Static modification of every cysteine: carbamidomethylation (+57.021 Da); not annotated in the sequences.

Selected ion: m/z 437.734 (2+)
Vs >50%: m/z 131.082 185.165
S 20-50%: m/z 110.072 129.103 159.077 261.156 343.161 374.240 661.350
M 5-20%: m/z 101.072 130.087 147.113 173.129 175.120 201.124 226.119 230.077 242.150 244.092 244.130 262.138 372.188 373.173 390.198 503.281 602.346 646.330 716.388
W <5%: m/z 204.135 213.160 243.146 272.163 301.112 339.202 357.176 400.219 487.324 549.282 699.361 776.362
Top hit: SANDLLNK (confidence 0.99)
PTMs: none; Monoisotopic mass: 873.4556 Da; Explained intensity: 56%; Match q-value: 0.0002; Residues whose order the peaks leave open: S1-A2
Assigned peaks: 131.08: a2; 129.10: y1-H2O; 261.16: y2; 159.08: b2; 343.16: internal-NDL; 374.24: y3; 230.08: internal-ND; 147.11: y1; 130.09: y1-NH3; 716.39: y6; 244.13: y2-NH3; 602.35: y5; 487.32: y4; 243.15: y2-H2O; 301.11: internal-AND; 699.36: y6-NH3

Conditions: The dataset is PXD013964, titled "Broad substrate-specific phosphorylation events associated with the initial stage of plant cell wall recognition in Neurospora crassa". Source species: Neurospora crassa. Sample conditions: strain: FGSC 2489; genotype: wild type; medium: Vogel's salts, pre-grown on 2% sucrose; treatment: D-galacturonic acid + L-rhamnose; dose: 1 mM each; time: 2 minute. The protein sample was treated with trypsin for digestion. The instrument in this experiment was Q Exactive.